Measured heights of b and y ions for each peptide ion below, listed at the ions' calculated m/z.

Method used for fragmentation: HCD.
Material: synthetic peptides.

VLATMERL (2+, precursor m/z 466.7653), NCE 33
132.102 : 4 y1
213.160 : 23 b2
284.197 : 2 b3
288.203 : 4 y2
417.246 : 4 y3
548.286 : 10 y4
649.334 : 29 y5
720.371 : 100 y6
833.455 : 19 y7

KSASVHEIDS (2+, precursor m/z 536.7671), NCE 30
106.050 : 5 y1
216.134 : 4 b2
221.077 : 22 y2
287.171 : 2 b3
305.669 : 17 b6++
334.161 : 8 y3
370.190 : 100 b7++
374.203 : 2 b4
426.732 : 39 b8++
463.203 : 3 y4
473.272 : 9 b5
484.246 : 89 b9++
600.262 : 19 y5
610.331 : 16 b6
699.331 : 2 y6
739.373 : 33 b7
786.363 : 4 y7
852.457 : 10 b8
857.400 : 12 y8
944.432 : 29 y9
967.484 : 3 b9

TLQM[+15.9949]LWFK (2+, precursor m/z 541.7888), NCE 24
147.113 : 11 y1
215.139 : 43 b2
294.181 : 20 y2
343.198 : 5 b3
434.723 : 36 y6++
480.261 : 13 y3
490.233 : 4 b4
491.265 : 16 y7++
593.345 : 8 y4
603.317 : 5 b5
740.380 : 24 y5
789.396 : 4 b6
868.439 : 100 y6
936.465 : 4 b7
981.523 : 2 y7

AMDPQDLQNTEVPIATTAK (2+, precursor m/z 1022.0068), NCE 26
147.113 : 2 y1
203.085 : 1 b2
218.150 : 4 y2
318.112 : 5 b3
319.198 : 11 y3
415.165 : 2 b4
420.245 : 16 y4
491.282 : 19 y5
543.223 : 7 b5
604.366 : 2 y6
658.250 : 12 b6
701.419 : 100 y7
771.334 : 35 b7
800.488 : 16 y8
863.455 : 89 y16++
899.393 : 19 b8
920.968 : 15 y17++
929.530 : 15 y9
1030.578 : 17 y10
1114.483 : 5 b10
1144.621 : 30 y11
1243.526 : 4 b11
1272.679 : 25 y12
1342.594 : 15 b12
1385.763 : 8 y13
1500.790 : 6 y14
1552.731 : 1 b14

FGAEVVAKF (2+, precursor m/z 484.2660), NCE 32
166.086 : 24 y1
205.097 : 100 b2
276.134 : 29 b3
294.181 : 54 y2
365.218 : 46 y3
401.727 : 3 b8++
405.177 : 22 b4
464.287 : 33 y4
504.245 : 14 b5
563.355 : 29 y5
603.314 : 5 b6
692.398 : 24 y6
763.435 : 27 y7
802.446 : 5 b8
820.456 : 73 y8

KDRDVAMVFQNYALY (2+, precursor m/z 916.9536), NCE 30
182.081 : 21 y1
244.129 : 4 b2
295.165 : 48 y2
366.202 : 6 y3
400.230 : 4 b3
408.705 : 5 b7++
458.239 : 15 b8++
515.257 : 16 b4
529.266 : 5 y4
531.774 : 9 b9++
595.803 : 29 b10++
614.326 : 17 b5
643.309 : 5 y5
652.824 : 90 b11++
685.363 : 32 b6
734.356 : 74 b12++
769.875 : 100 b13++
771.367 : 5 y6
816.403 : 51 b7
826.417 : 54 b14++
915.472 : 78 b8
918.436 : 4 y7
1062.540 : 35 b9
1190.599 : 29 b10
1304.642 : 21 b11
1467.705 : 10 b12
1538.742 : 13 b13

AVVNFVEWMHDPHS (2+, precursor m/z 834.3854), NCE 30
171.113 : 41 b2
243.109 : 24 y2
270.181 : 15 b3
340.162 : 100 y3
384.224 : 15 b4
455.188 : 14 y4
531.293 : 22 b5
592.247 : 25 y5
630.361 : 5 b6
642.777 : 3 y10++
699.798 : 10 y11++
723.288 : 20 y6
749.333 : 15 y12++
759.404 : 5 b7
781.864 : 2 b13++
909.367 : 25 y7
1038.410 : 29 y8
1137.478 : 22 y9
1213.582 : 2 b10
1284.547 : 8 y10
1328.609 : 18 b11
1398.590 : 12 y11
1497.658 : 4 y12

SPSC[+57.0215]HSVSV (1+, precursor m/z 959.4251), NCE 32
432.155 : 23 b4
528.278 : 48 y5
569.214 : 70 b5
656.246 : 100 b6
688.308 : 16 y6
755.314 : 82 b7
775.340 : 14 y7
842.346 : 35 b8
872.393 : 7 y8

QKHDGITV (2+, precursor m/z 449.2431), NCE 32
110.071 : 8 immonium H
118.086 : 40 y1
219.134 : 100 y2
257.161 : 3 b2
283.638 : 3 b5++
340.180 : 4 b6++
390.704 : 9 b7++
394.220 : 2 b3
509.247 : 3 b4
566.268 : 8 b5
641.325 : 7 y6
679.352 : 14 b6
769.420 : 2 y7
780.400 : 5 b7

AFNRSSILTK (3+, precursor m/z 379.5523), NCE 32
147.113 : 83 y1
219.113 : 10 b2
245.132 : 1 b4++
248.160 : 100 y2
361.245 : 30 y3
402.751 : 3 y7++
459.772 : 60 y8++
474.329 : 5 y4
489.257 : 4 b4
533.306 : 34 y9++
561.361 : 3 y5
576.289 : 3 b5
648.393 : 4 y6
663.321 : 13 b6
776.405 : 4 b7

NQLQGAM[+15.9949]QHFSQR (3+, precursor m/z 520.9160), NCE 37
175.119 : 26 y1
243.109 : 68 b2
303.178 : 11 y2
337.672 : 21 y5++
356.193 : 17 b3
390.210 : 61 y3
401.701 : 4 y6++
475.219 : 17 y7++
510.738 : 10 y8++
537.278 : 100 y4
539.248 : 46 y9++
541.273 : 3 b5
603.278 : 5 y10++
659.820 : 9 y11++
674.337 : 72 y5
802.395 : 35 y6
949.431 : 9 y7
1020.468 : 2 y8
1077.489 : 14 y9
1205.548 : 2 y10

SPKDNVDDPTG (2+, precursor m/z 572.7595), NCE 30
177.087 : 8 y2
185.092 : 5 b2
274.140 : 72 y3
313.187 : 7 b3
389.167 : 9 y4
428.214 : 5 b4
436.193 : 21 b8++
484.720 : 10 b9++
535.243 : 13 b10++
542.257 : 5 b5
641.325 : 17 b6
756.352 : 20 b7
871.379 : 100 b8
960.427 : 4 y9